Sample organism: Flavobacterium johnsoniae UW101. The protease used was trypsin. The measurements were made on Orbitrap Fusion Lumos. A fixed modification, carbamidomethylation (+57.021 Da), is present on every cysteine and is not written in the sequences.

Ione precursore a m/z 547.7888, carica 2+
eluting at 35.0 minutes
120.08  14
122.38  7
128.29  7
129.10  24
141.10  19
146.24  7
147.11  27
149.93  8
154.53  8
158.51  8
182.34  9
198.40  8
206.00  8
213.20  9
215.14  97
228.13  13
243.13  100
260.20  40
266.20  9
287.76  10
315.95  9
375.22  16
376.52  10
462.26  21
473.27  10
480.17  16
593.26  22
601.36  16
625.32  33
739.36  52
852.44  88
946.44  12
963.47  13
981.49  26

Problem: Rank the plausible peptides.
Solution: LEINYSDIK
Conf.: firm, 99%

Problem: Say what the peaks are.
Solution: 147.11 -> y1 | 260.20 -> y2 | 375.22 -> y3 | 462.26 -> y4 | 625.32 -> y5 | 739.36 -> y6 | 852.44 -> y7 | 981.49 -> y8 | 243.13 -> b2 | 129.10 -> y1-H2O | 963.47 -> y8-H2O | 215.14 -> a2 | 228.13 -> internal IN | 480.17 -> internal NYSD

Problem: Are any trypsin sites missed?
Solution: No missed sites.

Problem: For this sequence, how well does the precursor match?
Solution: Calc. m/z 547.7900, error -2.3 ppm.

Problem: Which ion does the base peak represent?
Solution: Peak at m/z 243.13, assigned b2: the first 2 residues (LE), charge 1+.